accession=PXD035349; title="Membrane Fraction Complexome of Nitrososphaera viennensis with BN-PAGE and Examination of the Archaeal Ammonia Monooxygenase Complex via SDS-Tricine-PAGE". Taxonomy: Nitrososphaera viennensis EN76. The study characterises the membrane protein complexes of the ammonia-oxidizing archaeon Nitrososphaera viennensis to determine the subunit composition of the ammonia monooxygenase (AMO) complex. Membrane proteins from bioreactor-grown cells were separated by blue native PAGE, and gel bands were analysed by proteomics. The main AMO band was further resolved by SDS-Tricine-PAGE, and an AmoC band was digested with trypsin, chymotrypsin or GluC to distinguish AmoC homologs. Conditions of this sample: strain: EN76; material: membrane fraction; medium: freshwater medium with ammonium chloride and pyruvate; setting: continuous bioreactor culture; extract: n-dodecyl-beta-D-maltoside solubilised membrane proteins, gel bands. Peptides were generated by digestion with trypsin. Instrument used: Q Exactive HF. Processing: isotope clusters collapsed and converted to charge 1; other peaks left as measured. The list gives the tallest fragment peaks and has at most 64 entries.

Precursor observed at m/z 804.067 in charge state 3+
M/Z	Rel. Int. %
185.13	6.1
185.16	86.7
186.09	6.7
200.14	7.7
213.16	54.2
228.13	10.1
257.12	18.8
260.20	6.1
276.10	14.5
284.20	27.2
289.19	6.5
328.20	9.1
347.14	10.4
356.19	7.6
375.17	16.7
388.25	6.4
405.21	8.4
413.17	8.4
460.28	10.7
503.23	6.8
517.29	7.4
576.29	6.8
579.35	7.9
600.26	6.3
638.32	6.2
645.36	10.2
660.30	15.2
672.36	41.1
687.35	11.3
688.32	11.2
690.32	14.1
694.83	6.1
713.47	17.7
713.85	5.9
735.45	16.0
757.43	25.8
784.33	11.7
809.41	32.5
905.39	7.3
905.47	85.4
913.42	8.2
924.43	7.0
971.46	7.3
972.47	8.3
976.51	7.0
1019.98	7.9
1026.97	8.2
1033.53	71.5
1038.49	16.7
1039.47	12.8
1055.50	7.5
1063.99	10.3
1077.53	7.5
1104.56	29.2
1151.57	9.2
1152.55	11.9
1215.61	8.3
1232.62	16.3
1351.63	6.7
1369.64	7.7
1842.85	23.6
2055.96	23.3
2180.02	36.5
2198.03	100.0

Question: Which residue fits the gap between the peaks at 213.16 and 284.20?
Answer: Taking the difference yields 71.04, in agreement with alanine (A), residue mass 71.04.

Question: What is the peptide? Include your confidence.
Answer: VIAANVDETKW(+31.99)INDHPDEALK
Confidence: very likely

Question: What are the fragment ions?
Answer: 260.20: y2 | 460.28: y4 | 672.36: y6 | 809.41: y7 | 405.21: y7^2+ | 924.43: y8 | 1038.49: y9 | 1151.57: y10 | 576.29: y10^2+ | 1369.64: y11 | 1842.85: y15 | 971.46: y16^2+ | 2055.96: y17 | 1063.99: y18^2+ | 2198.03: y19 | 213.16: b2 | 284.20: b3 | 1351.63: y11-H2O | 913.42: y15-NH3^2+ | 1019.98: y17-NH3^2+ | 1055.50: y18-NH3^2+ | 2180.02: y19-H2O | 185.16: a2 | 185.13: int IA | 186.09: int AN | 200.14: int IN-CO | 228.13: int IN | 257.12: int AAN | 356.19: int AANV | 413.17: int PDEA

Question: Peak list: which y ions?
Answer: y2, y4, y6, y7, y8, y9, y10, y11, y15, y16, y17, y18 and y19.

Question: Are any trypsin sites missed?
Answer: Uncut after K10; total 1.

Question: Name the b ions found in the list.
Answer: b2 and b3.